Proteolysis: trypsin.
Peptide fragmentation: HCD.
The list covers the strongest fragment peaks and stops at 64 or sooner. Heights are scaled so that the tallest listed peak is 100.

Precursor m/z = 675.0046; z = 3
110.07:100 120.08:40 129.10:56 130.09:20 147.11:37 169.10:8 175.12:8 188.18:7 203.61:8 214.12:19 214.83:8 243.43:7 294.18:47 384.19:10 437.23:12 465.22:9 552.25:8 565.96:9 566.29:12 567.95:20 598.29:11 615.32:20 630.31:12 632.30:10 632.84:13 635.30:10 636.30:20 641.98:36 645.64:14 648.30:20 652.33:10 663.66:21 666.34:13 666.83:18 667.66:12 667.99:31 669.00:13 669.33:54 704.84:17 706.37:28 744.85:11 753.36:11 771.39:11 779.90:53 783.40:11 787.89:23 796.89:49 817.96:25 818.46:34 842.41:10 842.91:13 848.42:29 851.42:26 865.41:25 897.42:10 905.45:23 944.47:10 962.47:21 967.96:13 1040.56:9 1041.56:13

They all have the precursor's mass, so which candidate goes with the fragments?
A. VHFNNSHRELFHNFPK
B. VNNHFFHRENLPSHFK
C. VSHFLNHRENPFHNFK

Select B (VNNHFFHRENLPSHFK). Totals of matched b and y ions: 3 for A, 16 for B and 5 for C.

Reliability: high
Ions assigned: [(147.11, "y1"), (294.18, "y2"), (615.32, "y5"), (632.84, "y10++"), (706.37, "y11++"), (779.90, "y12++"), (848.42, "y13++"), (565.96, "y13+++"), (905.45, "y14++"), (962.47, "y15++"), (641.98, "y15+++"), (214.12, "b2"), (465.22, "b4"), (648.30, "b10++"), (704.84, "b11++"), (753.36, "b12++"), (796.89, "b13++"), (865.41, "b14++"), (129.10, "y1-H2O"), (130.09, "y1-NH3"), (598.29, "y5-NH3"), (771.39, "y12-NH3++"), (744.85, "b12-NH3++"), (787.89, "b13-H2O++"), (669.00, "precursor-H2O+++"), (669.33, "precursor-NH3+++"), (110.07, "Imm-H"), (120.08, "Imm-F")]